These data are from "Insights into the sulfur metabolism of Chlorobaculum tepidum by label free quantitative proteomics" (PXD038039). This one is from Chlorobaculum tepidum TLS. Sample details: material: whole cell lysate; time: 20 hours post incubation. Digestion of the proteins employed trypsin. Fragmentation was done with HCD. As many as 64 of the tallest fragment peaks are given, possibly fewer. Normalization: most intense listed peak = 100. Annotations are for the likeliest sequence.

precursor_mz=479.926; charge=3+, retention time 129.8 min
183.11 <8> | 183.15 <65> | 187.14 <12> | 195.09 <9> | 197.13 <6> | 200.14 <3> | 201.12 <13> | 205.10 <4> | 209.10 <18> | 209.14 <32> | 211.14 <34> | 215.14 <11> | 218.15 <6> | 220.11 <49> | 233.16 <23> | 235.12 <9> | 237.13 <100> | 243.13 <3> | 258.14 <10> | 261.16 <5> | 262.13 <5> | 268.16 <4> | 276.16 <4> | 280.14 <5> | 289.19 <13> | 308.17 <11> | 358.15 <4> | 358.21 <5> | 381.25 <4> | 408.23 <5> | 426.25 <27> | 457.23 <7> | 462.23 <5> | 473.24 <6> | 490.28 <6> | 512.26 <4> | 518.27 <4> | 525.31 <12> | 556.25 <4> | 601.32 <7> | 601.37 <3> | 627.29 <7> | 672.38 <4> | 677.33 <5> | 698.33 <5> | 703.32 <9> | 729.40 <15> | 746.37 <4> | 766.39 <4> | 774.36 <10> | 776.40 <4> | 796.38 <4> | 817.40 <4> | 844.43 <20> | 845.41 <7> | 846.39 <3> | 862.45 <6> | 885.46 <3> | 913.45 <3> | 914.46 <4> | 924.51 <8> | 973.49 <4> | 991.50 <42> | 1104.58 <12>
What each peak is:
237.13	b2
183.15	PL-CO internal
991.50	y9
211.14	PL internal
209.14	a2
426.25	y4
233.16	LF-CO internal
844.43	y8
209.10	HA internal
729.40	y7
289.19	y3
201.12	y2-NH3
1104.58	y10
525.31	y5
308.17	VHA internal
235.12	HP internal
601.32	y11(2+)
457.23	b8(2+)
218.15	y2
473.24	PLFD internal
261.16	LF internal
408.23	y4-H2O
677.33	PLFDGF internal
280.14	HAA internal
358.21	PLF internal
766.39	b7
973.49	y9-H2O
205.10	GF internal
672.38	y6
913.45	b8
200.14	y2-H2O
885.46	a8
ID: VHPLFDGFVHAAK, 99%
Backbone bonds with an ion: 10 of 12
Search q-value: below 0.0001
From protein: CTP synthase (pyrG, P59040)
Protein positions: 526-538
Taxon: Chlorobaculum tepidum
Measured neutral mass: 1436.756 Da
Order taken from the database: V1-H2, A12-K13